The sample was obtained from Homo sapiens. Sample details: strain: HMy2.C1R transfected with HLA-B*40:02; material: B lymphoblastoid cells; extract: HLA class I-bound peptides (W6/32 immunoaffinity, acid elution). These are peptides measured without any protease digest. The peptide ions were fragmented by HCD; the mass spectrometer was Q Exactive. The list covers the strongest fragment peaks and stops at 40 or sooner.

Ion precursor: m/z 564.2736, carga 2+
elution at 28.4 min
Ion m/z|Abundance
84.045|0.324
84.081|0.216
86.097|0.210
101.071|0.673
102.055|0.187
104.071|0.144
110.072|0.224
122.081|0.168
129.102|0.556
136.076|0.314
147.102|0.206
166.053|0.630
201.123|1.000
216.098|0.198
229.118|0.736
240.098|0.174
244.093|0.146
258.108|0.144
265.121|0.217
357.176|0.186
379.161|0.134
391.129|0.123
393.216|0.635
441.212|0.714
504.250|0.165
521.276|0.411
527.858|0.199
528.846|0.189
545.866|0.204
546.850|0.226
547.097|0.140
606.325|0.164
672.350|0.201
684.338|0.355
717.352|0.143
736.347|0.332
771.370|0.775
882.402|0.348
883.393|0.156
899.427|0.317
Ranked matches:
1) VEQSYQKVM[Oxidation] (0.99)
PTMs: oxidation on M9; Calculated monoisotopic mass: 1126.5329 Da; Bond coverage: 7 of 8; Precursor neutral mass: 1126.533 Da; Order not shown by the fragments: V1-E2
Explained peaks: 166.053 y1, 265.121 y2, 393.216 y3, 521.276 y4, 684.338 y5, 771.370 y6, 899.427 y7, 229.118 b2, 357.176 b3, 504.250 y4-NH3, 882.402 y7-NH3, 441.212 y7-H2O++, 201.123 a2, 216.098 internal QS, 240.098 internal EQ-H2O, 258.108 internal EQ, 379.161 internal QSY, 84.045 imm E-H2O, 84.081 imm K-NH3, 101.071 imm Q, 102.055 imm E, 136.076 imm Y